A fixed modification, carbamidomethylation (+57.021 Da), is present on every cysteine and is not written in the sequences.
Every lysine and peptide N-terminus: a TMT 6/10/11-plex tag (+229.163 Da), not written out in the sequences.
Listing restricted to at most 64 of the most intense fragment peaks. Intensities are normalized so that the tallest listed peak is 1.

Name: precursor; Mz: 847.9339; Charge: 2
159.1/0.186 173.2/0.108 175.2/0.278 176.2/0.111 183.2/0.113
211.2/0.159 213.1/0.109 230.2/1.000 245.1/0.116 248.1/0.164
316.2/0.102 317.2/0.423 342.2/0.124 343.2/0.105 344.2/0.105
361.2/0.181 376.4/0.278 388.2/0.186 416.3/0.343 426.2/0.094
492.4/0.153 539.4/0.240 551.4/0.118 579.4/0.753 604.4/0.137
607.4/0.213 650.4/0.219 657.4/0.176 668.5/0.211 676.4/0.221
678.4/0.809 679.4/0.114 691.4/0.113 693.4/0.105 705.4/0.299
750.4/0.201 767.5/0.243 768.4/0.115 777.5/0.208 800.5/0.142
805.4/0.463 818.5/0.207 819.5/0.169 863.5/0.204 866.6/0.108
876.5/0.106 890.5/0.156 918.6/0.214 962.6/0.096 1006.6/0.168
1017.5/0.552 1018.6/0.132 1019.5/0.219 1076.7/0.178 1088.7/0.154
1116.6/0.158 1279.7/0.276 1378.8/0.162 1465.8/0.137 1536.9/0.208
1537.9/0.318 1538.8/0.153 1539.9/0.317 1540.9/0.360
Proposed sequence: SVYVPDEWEVSR
Probability correct: 0.99
Other candidates: none close
PTMs: only the fixed ones; Formula: C74[13C]4H116N17[15N]O24; Monoisotopic mass: 1693.8514 Da; Cleavages seen: 8 of 11; Protein: Insulin receptor (INSR, P06213); Organism: Homo sapiens; Measured neutral mass: 1693.853 Da; Order taken from the database: P5-D6, W8-E9, V10-S11
Ions assigned:
W immonium 159.1
y1 175.2
y2-NH3 245.1
b1 317.2
y3 361.2
a2 388.2
b2 416.3
a3 551.4
b3 579.4
a4 650.4
y5 676.4
b4 678.4
b4 M+1 679.4
y6 805.4
b6 890.5
y8 1017.5
y8 M+1 1018.6
b7 1019.5
y9 1116.6
y10 1279.7
y11 1378.8

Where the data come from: Organism: Homo sapiens. Cleavage enzyme: trypsin. Spectra were recorded on Orbitrap Fusion using HCD fragmentation. Fragment tolerance: 0.5 m/z.